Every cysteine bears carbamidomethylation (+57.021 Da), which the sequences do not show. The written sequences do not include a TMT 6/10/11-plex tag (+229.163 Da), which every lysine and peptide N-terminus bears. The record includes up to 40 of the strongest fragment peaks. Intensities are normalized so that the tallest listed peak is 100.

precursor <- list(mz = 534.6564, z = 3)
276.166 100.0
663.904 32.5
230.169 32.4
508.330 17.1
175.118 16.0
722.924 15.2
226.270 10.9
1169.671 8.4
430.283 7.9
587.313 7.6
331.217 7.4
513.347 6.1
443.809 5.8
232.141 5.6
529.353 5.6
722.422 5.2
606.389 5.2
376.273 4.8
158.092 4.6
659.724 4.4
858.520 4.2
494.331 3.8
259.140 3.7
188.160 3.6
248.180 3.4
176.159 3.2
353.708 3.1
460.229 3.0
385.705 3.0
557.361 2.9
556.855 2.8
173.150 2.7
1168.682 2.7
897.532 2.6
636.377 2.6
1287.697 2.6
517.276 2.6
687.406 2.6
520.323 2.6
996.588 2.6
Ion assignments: 175.12 (y1 +R) | 276.17 (y2 +T) | 587.31 (y5 +PVD) | 636.38 (y9²⁺) | 331.22 (b1 +T) | 430.28 (b2 +V) | 529.35 (b3 +V) | 443.81 (b4²⁺ +K) | 508.33 (b5²⁺ +E) | 556.86 (b6²⁺ +P) | 606.39 (b7²⁺ +V) | 663.90 (b8²⁺ +D) | 158.09 (y1-NH3) | 259.14 (y2-NH3) | 230.17 (whole tag) | 557.36 (b6²⁺ iso1)
Peptide matches: {"TVVKEPVDTR": "99%"}
Monoisotopic mass: 1600.9554 Da
Precursor error: -5.0 ppm
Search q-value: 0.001
Protein match: Histone-lysine N-methyltransferase SETD2 (SETD2, Q9BYW2)
Protein positions: 773-782
Protein's organism: Homo sapiens
Neutral mass: 1600.947 Da
Residues whose order the peaks leave open: none

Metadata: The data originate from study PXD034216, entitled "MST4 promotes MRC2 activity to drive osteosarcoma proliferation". The material is from Homo sapiens. Experimental condition: strain: SaOS-2; material: osteosarcoma cells; tmt mix: MST4 overexpression and empty vector control, three replicates each. Cleaved with trypsin. Spectra from Orbitrap Fusion, fragmentation method HCD.